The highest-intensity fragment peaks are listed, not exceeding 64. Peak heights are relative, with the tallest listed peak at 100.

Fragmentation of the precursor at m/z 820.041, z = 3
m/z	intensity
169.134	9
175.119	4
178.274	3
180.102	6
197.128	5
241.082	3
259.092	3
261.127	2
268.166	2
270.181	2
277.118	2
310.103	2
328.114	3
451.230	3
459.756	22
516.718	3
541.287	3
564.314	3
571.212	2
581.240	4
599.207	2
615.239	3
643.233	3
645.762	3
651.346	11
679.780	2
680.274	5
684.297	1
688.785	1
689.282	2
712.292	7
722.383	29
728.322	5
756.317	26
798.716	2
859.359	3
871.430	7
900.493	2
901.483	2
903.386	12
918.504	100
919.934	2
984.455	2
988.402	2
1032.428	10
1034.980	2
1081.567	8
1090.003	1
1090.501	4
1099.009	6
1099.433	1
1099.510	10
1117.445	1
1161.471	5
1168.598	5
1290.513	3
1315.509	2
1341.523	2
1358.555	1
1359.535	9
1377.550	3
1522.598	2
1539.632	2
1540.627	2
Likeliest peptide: LM[Oxidation]QTEIFEEESYPVASLFER + an aluminium ion in place of three protons (+23.958 Da) (site open)
Reliability: 90%
Protein: DNA replication licensing factor MCM3 (MCM3, P24279) | Taxon: Saccharomyces cerevisiae | Observed mass: 2457.101 Da
Assignments: y1 at 175.12, y3 at 451.23, y4 at 564.31, y5 at 651.35, y6 at 722.38, y8 at 918.50, y8 2+ at 459.76, y9 at 1081.57, y9 2+ at 541.29, y10 at 1168.60, b2 at 261.13, b5 at 643.23, b6 at 756.32, b7 at 903.39, b8 at 1032.43, b9 at 1161.47, b10 at 1290.51, b11 at 1377.55, y8-H2O at 900.49, y8-NH3 at 901.48, y18-H2O 2+ at 1090.50, b2-CH4SO at 197.13, b11-H2O at 1359.54, b12-H2O at 1522.60, a5 at 615.24, a6 at 728.32, int EE-H2O at 241.08, int EE at 259.09, int PVA at 268.17, int FE at 277.12

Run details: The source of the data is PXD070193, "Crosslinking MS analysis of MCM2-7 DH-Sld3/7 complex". Sample source (organism): Saccharomyces cerevisiae. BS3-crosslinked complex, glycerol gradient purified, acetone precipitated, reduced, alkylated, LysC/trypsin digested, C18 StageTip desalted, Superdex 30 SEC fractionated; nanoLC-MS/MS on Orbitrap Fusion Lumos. Recorded for this sample: run type: fraction series; material: purified MCM2-7 double hexamer-Sld3/Sld7 protein complex; treatment: BS3 crosslinking; dose: 5 mM BS3; extract: tryptic peptides, size exclusion enriched crosslinked peptides; fraction: SEC fraction 7. Proteins were cut into peptides with trypsin. Acquisition was done on Orbitrap Fusion Lumos.